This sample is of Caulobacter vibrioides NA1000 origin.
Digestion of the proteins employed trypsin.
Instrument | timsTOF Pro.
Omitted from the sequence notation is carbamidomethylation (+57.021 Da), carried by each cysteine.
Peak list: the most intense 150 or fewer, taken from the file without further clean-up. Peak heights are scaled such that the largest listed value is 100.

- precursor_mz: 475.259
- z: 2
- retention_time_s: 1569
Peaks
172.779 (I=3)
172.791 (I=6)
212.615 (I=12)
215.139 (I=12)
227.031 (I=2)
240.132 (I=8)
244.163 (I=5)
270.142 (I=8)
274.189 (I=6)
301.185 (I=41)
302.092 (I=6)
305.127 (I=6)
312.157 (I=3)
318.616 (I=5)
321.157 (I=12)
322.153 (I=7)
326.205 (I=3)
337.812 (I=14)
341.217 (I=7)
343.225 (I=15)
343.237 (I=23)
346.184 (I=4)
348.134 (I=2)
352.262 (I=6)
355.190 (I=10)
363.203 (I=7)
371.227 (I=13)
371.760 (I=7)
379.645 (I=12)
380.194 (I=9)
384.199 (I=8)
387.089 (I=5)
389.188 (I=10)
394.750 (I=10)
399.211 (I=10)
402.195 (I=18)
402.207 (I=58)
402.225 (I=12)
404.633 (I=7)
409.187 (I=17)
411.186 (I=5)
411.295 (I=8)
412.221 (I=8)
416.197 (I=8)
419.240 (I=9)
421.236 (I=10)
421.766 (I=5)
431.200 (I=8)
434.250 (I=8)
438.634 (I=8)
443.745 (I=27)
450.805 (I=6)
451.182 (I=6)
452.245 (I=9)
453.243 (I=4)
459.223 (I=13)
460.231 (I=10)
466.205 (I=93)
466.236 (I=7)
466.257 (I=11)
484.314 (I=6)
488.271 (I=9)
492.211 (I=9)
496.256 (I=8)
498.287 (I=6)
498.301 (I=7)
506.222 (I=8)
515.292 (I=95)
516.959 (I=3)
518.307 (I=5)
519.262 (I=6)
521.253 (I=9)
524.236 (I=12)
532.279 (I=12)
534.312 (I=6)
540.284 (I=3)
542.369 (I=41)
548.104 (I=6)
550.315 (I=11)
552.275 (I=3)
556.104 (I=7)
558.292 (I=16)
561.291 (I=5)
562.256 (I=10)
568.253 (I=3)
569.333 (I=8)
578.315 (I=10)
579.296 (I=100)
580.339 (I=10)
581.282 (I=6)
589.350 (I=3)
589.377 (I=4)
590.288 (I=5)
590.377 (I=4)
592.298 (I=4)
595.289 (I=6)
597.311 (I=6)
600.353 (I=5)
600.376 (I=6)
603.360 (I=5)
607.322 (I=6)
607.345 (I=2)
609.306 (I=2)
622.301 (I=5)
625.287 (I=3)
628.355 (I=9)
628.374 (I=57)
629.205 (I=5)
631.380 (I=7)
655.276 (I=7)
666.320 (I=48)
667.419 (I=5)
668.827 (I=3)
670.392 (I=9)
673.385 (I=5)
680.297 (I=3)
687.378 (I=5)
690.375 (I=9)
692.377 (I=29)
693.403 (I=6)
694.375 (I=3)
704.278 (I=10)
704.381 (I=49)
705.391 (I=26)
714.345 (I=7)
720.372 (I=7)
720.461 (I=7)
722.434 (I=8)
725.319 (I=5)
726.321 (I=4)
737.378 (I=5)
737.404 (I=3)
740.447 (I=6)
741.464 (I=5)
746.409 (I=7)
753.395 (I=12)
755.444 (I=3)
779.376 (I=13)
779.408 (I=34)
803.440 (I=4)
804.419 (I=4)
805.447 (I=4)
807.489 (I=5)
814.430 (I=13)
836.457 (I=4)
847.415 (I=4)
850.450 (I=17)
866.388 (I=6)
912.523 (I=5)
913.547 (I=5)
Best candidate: GSLLIGSM[+15.9949]R
Posterior probability: 98%
Elemental formula: C39H72N12O13S
Matched intensity: 33%
Bond coverage: 6 of 8
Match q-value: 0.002
Protein: Glucose / sorbosone dehydrogenase (CCNA_01575, A0A0H3C7S1)
Position in protein: 343-351
Protein's organism: Caulobacter vibrioides
Neutral mass: 948.503 Da
Residues the ladder does not order: G1-S2, M8-R9
Peak assignments: y2 (322.153), y3 (409.187), y4 (466.205), y5 (579.296), y6 (692.377), y7 (805.447), b4 (371.227), b5 (484.314), b7 (628.374), y2-NH3 (305.127), y4-CH4SO (402.207), y5-CH4SO (515.292), y5-H2O (561.291), y5-NH3 (562.256), y7-CH4SO (741.464), b3-H2O (240.132), a4 (343.237), a7 (600.376), parent-H2O++ (466.257)